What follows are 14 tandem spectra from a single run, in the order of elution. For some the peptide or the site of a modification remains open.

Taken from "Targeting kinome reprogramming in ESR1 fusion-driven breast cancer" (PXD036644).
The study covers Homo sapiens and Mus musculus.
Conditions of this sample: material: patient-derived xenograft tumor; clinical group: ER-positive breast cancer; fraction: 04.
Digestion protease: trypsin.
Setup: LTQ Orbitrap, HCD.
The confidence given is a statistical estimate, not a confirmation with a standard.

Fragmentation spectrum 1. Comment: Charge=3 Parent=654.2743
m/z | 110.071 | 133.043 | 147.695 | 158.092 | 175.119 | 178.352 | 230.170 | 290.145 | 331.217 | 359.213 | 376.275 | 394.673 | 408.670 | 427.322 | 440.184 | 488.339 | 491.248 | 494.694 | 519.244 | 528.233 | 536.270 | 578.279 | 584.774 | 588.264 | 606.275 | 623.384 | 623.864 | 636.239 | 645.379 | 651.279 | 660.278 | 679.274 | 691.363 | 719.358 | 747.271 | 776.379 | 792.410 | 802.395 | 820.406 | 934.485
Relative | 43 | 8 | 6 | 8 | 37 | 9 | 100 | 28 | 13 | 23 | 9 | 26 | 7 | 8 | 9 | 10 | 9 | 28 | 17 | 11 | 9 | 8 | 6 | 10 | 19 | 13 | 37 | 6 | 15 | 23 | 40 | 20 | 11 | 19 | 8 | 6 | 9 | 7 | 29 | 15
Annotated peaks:
175.119	y1+
290.145	y2+
636.239	y5+
747.271	y6+
359.213	b1+
519.244	b2+
679.274	b3+
408.670	b4++
494.694	b6++
158.092	y1-NH3+
331.217	a1+
491.248	a2+
651.279	a3+
110.071	immonium H
133.043	immonium C(cam)
230.170	whole tag
Leading candidate: (tmt)-EC(cam)C(cam)HGDLLE(-h2o)C(cam)ADDR
Estimated probability: 0.45
Lower-ranked matches: (tmt)-EC(cam)C(cam)HGDLLEC(cam)AD(-h2o)DR (0.30); (tmt)-EC(cam)C(cam)HGD(-h2o)LLEC(cam)ADDR (0.10)
Too few site-determining ions to place the modification firmly.
Precursor neutral mass: 1959.801 Da

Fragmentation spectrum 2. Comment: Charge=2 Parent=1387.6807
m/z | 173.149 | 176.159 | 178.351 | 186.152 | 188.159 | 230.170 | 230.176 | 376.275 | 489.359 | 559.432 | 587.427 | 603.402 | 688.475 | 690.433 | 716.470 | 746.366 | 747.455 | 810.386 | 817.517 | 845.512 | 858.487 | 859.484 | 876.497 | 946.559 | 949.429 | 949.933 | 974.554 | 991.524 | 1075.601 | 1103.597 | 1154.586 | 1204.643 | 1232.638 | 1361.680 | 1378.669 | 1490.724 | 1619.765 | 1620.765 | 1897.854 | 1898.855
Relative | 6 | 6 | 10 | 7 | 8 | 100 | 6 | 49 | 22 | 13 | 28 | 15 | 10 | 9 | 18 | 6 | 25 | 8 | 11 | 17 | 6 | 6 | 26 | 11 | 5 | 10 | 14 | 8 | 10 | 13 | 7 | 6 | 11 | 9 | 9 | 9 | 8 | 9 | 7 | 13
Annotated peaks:
376.275	y1+
489.359	y2+
603.402	y3+
690.433	y4+
747.455	y5+
876.497	y6+
991.524	y7+
1154.586	y8+
587.427	b1+
716.470	b2+
845.512	b3+
974.554	b4+
1103.597	b5+
1232.638	b6+
1361.680	b7+
1490.724	b8+
1619.765	b9+
810.386	b9++
1897.854	b11+
949.429	b11++
858.487	y6-H2O+
559.432	a1+
688.475	a2+
817.517	a3+
946.559	a4+
1075.601	a5+
1204.643	a6+
1378.669	precursor-NH3++
230.170	whole tag
859.484	y6-H2O+ 13C
949.933	b11++ 13C
1620.765	b9+ 13C
1898.855	b11+ 13C
Leading candidate: (tmt)-K(tmt)EEEEEEEEYDEGSNLK(tmt) via the M+1 peak
Estimated probability: 0.99
Precursor neutral mass: 2773.347 Da (M+1 peak)
Order taken from the database: none

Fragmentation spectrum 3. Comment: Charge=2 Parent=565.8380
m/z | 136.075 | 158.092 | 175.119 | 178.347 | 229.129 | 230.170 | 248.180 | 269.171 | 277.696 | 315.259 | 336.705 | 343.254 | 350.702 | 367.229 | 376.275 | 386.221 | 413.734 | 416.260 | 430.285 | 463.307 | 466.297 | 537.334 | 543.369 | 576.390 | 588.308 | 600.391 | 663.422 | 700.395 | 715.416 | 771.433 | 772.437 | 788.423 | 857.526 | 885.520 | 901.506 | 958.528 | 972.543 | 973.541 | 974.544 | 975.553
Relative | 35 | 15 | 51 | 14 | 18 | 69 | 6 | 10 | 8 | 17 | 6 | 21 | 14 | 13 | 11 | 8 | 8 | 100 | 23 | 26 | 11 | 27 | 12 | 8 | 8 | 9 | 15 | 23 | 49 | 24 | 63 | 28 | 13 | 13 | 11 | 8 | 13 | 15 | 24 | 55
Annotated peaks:
175.119	y1+
416.260	y4+
588.308	y6+
788.423	y8+
343.254	b1+
430.285	b2+
543.369	b3+
600.391	b4+
715.416	b5+
772.437	b6+
885.520	b7+
158.092	y1-NH3+
229.129	y2-NH3+
315.259	a1+
857.526	a7+
230.170	whole tag
Leading candidate: (tmt)-LSIGDGIAR
Estimated probability: 0.99
Precursor neutral mass: 1129.661 Da
Order taken from the database: none

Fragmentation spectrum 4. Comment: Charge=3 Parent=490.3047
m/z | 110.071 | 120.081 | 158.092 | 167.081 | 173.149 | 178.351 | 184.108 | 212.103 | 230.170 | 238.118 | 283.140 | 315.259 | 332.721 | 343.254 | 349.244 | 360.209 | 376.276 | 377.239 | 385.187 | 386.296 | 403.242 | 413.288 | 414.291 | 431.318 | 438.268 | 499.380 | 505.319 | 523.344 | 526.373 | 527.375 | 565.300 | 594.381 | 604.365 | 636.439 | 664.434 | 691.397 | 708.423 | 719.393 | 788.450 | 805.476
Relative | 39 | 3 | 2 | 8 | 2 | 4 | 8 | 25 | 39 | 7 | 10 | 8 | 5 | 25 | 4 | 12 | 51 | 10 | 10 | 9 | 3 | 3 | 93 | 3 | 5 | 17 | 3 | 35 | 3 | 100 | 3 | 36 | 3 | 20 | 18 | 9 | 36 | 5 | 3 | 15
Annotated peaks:
376.276	y1+
523.344	y2+
594.381	y3+
708.423	y4+
805.476	y5+
403.242	y5++
343.254	b1+
414.291	b2+
527.375	b3+
664.434	b4+
332.721	b4++
438.268	b6++
691.397	y4-NH3+
788.450	y5-NH3+
315.259	a1+
386.296	a2+
499.380	a3+
636.439	a4+
184.108	internal PN-CO
212.103	internal PN
283.140	internal PNA
110.071	immonium H
120.081	immonium F
230.170	whole tag
Leading candidate: (tmt)-LALHPNAFK(tmt)
Estimated probability: 0.99
Precursor neutral mass: 1467.892 Da
Order taken from the database: none

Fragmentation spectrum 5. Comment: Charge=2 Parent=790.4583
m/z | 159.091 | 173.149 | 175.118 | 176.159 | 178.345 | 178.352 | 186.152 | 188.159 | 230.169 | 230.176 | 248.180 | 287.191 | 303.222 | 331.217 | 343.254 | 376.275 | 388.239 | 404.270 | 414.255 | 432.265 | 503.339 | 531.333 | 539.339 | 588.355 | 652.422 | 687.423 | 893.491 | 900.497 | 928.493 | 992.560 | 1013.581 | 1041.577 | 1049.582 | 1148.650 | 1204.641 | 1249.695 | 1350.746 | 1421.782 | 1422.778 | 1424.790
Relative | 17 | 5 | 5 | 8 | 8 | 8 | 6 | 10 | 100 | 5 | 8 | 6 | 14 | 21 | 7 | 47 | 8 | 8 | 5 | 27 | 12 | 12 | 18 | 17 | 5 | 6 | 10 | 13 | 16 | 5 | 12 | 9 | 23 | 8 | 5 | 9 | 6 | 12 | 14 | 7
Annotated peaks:
376.275	y1+
539.339	y2+
652.422	y3+
893.491	y6+
992.560	y7+
1049.582	y8+
1148.650	y9+
1249.695	y10+
331.217	b1+
432.265	b2+
531.333	b3+
588.355	b4+
687.423	b5+
928.493	b8+
1041.577	b9+
1204.641	b10+
414.255	b2-H2O+
303.222	a1+
404.270	a2+
503.339	a3+
900.497	a8+
1013.581	a9+
230.169	whole tag
Leading candidate: (tmt)-TTVGVD(-h2o)GSLYK(tmt)
Estimated probability: 0.75
Lower-ranked matches: (tmt)-TTVGVDGS(-h2o)LYK(tmt) (0.15)
Too few site-determining ions to place the modification firmly.
Precursor neutral mass: 1578.902 Da

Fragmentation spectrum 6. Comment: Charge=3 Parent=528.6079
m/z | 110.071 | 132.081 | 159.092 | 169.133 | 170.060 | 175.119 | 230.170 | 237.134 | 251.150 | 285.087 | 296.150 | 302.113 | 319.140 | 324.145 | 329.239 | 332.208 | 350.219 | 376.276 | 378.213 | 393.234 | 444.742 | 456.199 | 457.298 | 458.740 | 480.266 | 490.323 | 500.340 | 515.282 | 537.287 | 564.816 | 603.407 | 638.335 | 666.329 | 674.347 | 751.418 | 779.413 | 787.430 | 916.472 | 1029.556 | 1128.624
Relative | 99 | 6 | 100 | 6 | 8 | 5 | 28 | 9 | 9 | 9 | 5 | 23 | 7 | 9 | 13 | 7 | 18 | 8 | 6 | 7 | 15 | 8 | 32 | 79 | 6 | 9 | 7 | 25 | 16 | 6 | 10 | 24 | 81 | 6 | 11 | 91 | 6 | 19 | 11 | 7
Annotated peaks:
319.140	y2+
456.199	y3+
393.234	b1+
480.266	b2+
537.287	b3+
666.329	b4+
779.413	b5+
916.472	b6+
458.740	b6++
1029.556	b7+
515.282	b7++
1128.624	b8+
564.816	b8++
302.113	y2-NH3+
638.335	a4+
751.418	a5+
237.134	internal VH
251.150	internal LH
296.150	internal HW-CO
324.145	internal HW
350.219	internal HLV
110.071	immonium H
159.092	immonium W
230.170	whole tag
Leading candidate: (tmt)-YSGELHLVHWN
Estimated probability: 0.99
Precursor neutral mass: 1582.802 Da
Order taken from the database: W10-N11

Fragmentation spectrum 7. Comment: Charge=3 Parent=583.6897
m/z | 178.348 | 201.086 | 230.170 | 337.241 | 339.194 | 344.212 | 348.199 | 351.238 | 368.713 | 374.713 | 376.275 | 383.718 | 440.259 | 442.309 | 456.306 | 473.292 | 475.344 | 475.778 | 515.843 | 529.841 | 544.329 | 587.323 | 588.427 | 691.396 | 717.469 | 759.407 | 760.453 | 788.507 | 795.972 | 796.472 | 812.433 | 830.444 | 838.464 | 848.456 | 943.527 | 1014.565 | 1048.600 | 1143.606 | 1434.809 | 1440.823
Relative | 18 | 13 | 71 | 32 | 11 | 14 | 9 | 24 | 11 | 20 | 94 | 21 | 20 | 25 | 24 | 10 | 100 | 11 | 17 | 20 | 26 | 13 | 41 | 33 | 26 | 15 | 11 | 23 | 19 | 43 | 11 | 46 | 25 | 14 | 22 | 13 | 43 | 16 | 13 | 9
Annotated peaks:
376.275	y1+
473.292	y2+
544.329	y3+
691.396	y4+
838.464	y5+
1048.600	y7+
344.212	b1+
351.238	b2++
456.306	b4++
529.841	b5++
230.170	whole tag
Leading candidate: (tmt)-NK(tmt)PLFFAD(-h2o)K(tmt)
Estimated probability: 0.90
Precursor neutral mass: 1748.047 Da
Order taken from the database: P3-L4

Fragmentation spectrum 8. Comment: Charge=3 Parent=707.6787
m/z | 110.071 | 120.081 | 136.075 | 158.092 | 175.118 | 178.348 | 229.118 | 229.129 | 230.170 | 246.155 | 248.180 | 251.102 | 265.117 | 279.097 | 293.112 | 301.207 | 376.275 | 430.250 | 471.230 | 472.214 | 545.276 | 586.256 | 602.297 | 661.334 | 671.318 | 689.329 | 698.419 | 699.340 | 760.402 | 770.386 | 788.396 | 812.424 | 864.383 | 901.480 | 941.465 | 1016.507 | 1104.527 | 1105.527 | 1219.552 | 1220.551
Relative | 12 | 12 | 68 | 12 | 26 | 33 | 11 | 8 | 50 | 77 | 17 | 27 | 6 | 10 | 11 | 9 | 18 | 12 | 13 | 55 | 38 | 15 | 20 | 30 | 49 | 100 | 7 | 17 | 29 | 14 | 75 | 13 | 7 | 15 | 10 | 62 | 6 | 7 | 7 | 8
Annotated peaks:
175.118	y1+
246.155	y2+
472.214	y4+
301.207	b1+
430.250	b2+
545.276	b3+
602.297	b4+
689.329	b5+
788.396	b6+
901.480	b7+
1016.507	b8+
158.092	y1-NH3+
229.129	y2-NH3+
671.318	b5-H2O+
770.386	b6-H2O+
661.334	a5+
760.402	a6+
229.118	internal ID
251.102	internal DY-CO
265.117	internal YE-CO
279.097	internal DY
293.112	internal YE
136.075	immonium Y
230.170	whole tag
Leading candidate: (tmt)-AEDGSVIDYELIDQ(-nh3)DAR
Estimated probability: 0.60
Precursor neutral mass: 2120.014 Da

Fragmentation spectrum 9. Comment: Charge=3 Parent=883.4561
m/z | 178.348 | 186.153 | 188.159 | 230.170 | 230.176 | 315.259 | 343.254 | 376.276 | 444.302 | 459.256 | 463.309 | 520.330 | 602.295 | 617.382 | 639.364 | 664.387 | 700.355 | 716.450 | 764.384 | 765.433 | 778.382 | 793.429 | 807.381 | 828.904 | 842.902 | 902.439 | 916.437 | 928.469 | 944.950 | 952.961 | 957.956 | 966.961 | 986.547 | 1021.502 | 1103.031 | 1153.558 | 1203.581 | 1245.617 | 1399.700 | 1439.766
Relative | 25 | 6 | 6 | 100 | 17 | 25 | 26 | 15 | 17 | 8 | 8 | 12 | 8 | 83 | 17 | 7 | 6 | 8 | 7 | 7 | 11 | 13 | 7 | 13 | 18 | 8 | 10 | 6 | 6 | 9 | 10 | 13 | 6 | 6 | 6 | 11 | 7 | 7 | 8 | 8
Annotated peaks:
376.276	y1+
463.309	y2+
520.330	y3+
617.382	y4+
716.450	y5+
1439.766	y11+
928.469	y16++
1021.502	y18++
1103.031	y19++
1153.558	y20++
343.254	b1+
444.302	b2+
664.387	b4+
793.429	b5+
315.259	a1+
765.433	a5+
230.170	whole tag
Leading candidate: (tmt)-ITYGETGGNSPVQEFTVPGSK(tmt) + a sodium ion in place of a proton (+21.982 Da) (site open)
Estimated probability: 0.90
Precursor neutral mass: 2647.346 Da

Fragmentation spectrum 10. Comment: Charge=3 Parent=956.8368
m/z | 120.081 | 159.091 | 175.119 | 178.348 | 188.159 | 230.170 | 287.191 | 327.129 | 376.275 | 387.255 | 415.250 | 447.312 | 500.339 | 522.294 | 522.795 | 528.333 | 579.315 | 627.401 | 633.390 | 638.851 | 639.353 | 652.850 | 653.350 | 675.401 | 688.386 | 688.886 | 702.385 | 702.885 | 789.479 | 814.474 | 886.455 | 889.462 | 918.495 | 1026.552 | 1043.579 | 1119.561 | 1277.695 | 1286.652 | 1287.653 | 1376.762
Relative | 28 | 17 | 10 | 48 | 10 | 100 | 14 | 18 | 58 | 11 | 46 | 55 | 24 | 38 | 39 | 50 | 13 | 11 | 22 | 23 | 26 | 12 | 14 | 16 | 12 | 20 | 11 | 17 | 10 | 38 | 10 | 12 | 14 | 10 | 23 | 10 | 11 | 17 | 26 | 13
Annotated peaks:
376.275	y1+
447.312	y2+
633.390	y3+
918.495	y6+
287.191	b1+
415.250	b2+
528.333	b3+
675.401	b4+
1043.579	b7+
522.294	b7++
579.315	b8++
652.850	b9++
702.385	b10++
814.474	b5-NH3+
1026.552	b7-NH3+
387.255	a2+
500.339	a3+
327.129	internal PDN
120.081	immonium F
159.091	immonium W
230.170	whole tag
522.795	b7++ 13C
653.350	b9++ 13C
702.885	b10++ 13C
Leading candidate: (tmt)-GQIFRPDNFVFGQSGAGNNWAK(tmt)
Estimated probability: 0.99
Precursor neutral mass: 2867.489 Da
Order taken from the database: R5-D7, F11-A16, G17-N19

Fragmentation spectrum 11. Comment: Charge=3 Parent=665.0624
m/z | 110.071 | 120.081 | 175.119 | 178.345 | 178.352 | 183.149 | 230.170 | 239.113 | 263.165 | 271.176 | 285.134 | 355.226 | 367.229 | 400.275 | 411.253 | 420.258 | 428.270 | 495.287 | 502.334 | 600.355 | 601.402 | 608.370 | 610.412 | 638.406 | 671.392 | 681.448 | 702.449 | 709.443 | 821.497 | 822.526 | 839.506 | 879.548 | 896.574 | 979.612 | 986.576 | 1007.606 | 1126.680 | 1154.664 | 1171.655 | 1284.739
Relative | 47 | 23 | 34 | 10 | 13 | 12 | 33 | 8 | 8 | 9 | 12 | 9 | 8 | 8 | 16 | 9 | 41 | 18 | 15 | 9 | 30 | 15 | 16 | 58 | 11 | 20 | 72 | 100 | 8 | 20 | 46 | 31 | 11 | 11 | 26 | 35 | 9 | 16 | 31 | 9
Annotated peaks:
175.119	y1+
502.334	y4+
601.402	y5+
702.449	y6+
839.506	y7+
420.258	y7++
986.576	y8+
1171.655	y10+
1284.739	y11+
428.270	b2+
638.406	b4+
709.443	b5+
822.526	b6+
879.548	b7+
1007.606	b8+
1154.664	b9+
271.176	y2-NH3+
821.497	y7-H2O+
411.253	y7-H2O++
400.275	a2+
610.412	a4+
681.448	a5+
979.612	a8+
1126.680	a9+
239.113	internal HT
285.134	internal FH
110.071	immonium H
120.081	immonium F
230.170	whole tag
Leading candidate: (tmt)-PTPLALGQFHTVTLLR
Estimated probability: 0.99
Organism: Mus musculus
Precursor neutral mass: 1992.165 Da
Order taken from the database: P1-T2, P3-L4, T13-L15

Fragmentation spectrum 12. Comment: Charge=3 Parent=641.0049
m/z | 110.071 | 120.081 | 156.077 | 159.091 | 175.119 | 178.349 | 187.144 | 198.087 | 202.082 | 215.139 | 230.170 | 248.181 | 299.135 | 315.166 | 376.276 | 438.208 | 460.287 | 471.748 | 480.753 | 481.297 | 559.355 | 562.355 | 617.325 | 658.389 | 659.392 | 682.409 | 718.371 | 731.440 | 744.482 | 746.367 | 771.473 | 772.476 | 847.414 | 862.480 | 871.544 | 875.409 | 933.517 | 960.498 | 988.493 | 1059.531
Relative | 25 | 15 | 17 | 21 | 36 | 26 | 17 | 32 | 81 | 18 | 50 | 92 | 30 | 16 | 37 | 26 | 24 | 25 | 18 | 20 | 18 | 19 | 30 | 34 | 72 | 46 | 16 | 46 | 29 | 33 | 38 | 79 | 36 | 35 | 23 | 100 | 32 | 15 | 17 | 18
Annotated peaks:
175.119	y1+
460.287	y4+
559.355	y5+
731.440	y7+
862.480	y8+
933.517	y9+
617.325	b3+
746.367	b4+
875.409	b5+
438.208	b5++
988.493	b6+
1059.531	b7+
718.371	a4+
847.414	a5+
960.498	a6+
110.071	immonium H
120.081	immonium F
230.170	whole tag
Leading candidate: (tmt)-FSH(ox)EEIAMATVTALR
Estimated probability: 0.70
Precursor neutral mass: 1919.993 Da

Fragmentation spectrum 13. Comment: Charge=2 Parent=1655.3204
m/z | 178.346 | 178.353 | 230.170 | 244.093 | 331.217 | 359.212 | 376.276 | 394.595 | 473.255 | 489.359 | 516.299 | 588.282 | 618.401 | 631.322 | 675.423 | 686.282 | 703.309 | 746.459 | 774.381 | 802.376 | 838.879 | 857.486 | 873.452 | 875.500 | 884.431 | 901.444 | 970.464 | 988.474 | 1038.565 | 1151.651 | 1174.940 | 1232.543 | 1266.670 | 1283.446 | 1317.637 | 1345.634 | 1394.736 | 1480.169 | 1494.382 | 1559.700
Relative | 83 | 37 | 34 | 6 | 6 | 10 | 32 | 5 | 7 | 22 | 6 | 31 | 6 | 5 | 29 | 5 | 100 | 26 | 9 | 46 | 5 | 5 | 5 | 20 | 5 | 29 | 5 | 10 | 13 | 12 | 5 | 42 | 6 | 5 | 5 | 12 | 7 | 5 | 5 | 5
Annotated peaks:
376.276	y1+
489.359	y2+
618.401	y3+
675.423	y4+
746.459	y5+
875.500	y6+
1038.565	y7+
1151.651	y8+
1266.670	y9+
1394.736	y10+
359.212	b1+
473.255	b2+
588.282	b3+
703.309	b4+
802.376	b5+
901.444	b6+
988.474	b7+
1232.543	b9+
1345.634	b10+
857.486	y6-H2O+
686.282	b4-NH3+
970.464	b7-H2O+
331.217	a1+
774.381	a5+
873.452	a6+
1317.637	a10+
244.093	internal QD
230.170	whole tag
Leading candidate: (tmt)-ENDDVVSEDLVQQDVQDLYEAGELK(tmt) via the M+1 peak
Estimated probability: 0.95
Precursor neutral mass: 3308.626 Da (M+1 peak)
Order taken from the database: E8-D9, V11-V15

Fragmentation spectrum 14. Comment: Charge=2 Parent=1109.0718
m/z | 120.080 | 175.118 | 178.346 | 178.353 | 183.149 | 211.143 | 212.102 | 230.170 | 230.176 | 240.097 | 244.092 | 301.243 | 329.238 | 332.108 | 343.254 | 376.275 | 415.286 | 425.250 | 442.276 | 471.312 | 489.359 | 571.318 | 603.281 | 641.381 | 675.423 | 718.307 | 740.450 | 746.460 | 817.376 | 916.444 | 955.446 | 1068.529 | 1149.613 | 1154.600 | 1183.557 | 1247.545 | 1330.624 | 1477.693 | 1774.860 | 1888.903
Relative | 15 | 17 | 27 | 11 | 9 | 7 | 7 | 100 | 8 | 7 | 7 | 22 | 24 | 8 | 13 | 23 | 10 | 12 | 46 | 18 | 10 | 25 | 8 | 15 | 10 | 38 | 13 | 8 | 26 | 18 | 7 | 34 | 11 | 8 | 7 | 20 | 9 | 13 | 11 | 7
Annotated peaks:
175.118	y1+
442.276	y4+
571.318	y5+
955.446	y9+
1068.529	y10+
1183.557	y11+
1330.624	y12+
1477.693	y13+
1774.860	y16+
1888.903	y17+
329.238	b1+
641.381	b4+
740.450	b5+
1149.613	b8+
425.250	y4-NH3+
301.243	a1+
415.286	a2+
183.149	internal PL-CO
211.143	internal PL
212.102	internal NP
120.080	immonium F
230.170	whole tag
Leading candidate: (tmt)-VNPTVFFDITAD(-h2o)DEPLGR
Estimated probability: 0.40
Lower-ranked matches: (tmt)-VNPTVFFDITADD(-h2o)EPLGR (0.40); (tmt)-VNPTVFFDIT(-h2o)ADDEPLGR (0.10)
Too few site-determining ions to place the modification firmly.
Organism: Mus musculus
Precursor neutral mass: 2216.129 Da